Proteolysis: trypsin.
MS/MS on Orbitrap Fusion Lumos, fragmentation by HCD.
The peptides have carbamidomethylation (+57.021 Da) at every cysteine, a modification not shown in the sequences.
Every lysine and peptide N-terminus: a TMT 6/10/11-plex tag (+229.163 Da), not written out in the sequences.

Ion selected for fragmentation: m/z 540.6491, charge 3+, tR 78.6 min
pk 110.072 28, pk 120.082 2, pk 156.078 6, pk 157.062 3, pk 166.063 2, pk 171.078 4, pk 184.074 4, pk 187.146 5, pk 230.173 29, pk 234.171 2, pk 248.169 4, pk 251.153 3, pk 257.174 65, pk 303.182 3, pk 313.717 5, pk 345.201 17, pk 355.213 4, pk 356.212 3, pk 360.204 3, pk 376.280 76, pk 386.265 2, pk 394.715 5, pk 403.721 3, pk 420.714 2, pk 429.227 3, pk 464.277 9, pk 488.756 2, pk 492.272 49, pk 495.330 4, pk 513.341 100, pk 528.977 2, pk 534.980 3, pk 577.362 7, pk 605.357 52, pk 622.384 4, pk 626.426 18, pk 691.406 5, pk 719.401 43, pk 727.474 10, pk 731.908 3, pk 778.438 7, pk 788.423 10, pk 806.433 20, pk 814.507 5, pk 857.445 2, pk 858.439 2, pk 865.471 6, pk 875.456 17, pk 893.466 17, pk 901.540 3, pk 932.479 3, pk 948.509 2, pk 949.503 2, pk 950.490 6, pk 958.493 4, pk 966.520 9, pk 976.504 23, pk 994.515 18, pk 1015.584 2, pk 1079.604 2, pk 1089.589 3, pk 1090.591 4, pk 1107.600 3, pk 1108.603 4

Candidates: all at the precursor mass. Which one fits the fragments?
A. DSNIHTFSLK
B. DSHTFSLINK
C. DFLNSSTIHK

Option C, DFLNSSTIHK.

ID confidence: confident, 99%
Peak annotations: 110.072 imm(H), 120.082 imm(F), 230.173 whole tag, 251.153 IH internal, 257.174 y2++, 313.717 y3++, 345.201 b1, 376.280 y1, 464.277 a2, 492.272 b2, 495.330 y2-H2O, 513.341 y2, 577.362 a3, 605.357 b3, 626.426 y3, 691.406 a4, 719.401 b4, 727.474 y4, 778.438 a5, 788.423 b5-H2O, 806.433 b5, 814.507 y5, 865.471 a6, 875.456 b6-H2O, 893.466 b6, 901.540 y6, 966.520 a7, 976.504 b7-H2O, 994.515 b7, 1015.584 y7, 1079.604 a8, 1089.589 b8-H2O, 1090.591 b8-H2O isotope, 1107.600 b8, 1108.603 b8 isotope